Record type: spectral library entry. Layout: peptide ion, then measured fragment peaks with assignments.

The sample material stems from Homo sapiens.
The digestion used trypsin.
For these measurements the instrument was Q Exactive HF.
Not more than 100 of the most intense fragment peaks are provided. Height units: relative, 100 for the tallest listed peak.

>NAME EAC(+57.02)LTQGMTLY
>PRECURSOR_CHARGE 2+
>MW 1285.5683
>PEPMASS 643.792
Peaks
141.102=13 143.118=31 144.428=7 147.113=33 153.102=17 155.081=14
155.119=10 156.077=22 158.093=11 159.092=21 165.055=66 166.086=11
169.097=13 169.132=10 173.094=14[a2] 173.128=21 175.119=66 182.082=100[y1]
183.112=12 183.150=34 185.091=18 185.164=10 186.087=13 187.143=61
189.068=11 189.087=11 195.148=12 197.127=23 199.072=10 199.181=14
200.137=10 201.086=12[b2] 201.104=17 201.123=33 211.144=21 213.157=13
214.119=11 214.156=10 215.139=50 225.123=15 226.116=12 227.178=11
228.136=11 229.097=17 230.113=24 234.144=12 235.109=11 240.133=15
243.136=10 249.125=10 249.159=18 252.101=10 258.622=10 263.104=14
267.149=11 270.107=11 272.105=28 272.172=17 273.086=13 282.109=16
287.134=10 295.169=20[y2] 315.111=12 343.111=77[b3-H2O] 343.151=16 344.108=13
345.158=12 357.156=18 361.116=38[b3] 376.169=16 383.196=15 385.185=13
428.191=20 474.202=11[b4] 487.256=13 488.250=11 490.259=15 539.227=15
557.245=24[b5-H2O] 586.320=15 600.358=9 650.362=14 652.306=13 700.373=20
703.306=12[b6] 718.379=10 742.314=22[b7-H2O] 760.327=21[b7] 772.395=14 789.446=11
799.444=27 810.400=14 893.440=11 912.515=13 932.483=10 941.440=15
1042.552=11 1046.502=12 1059.596=25 1111.479=13
Conf.: 0.99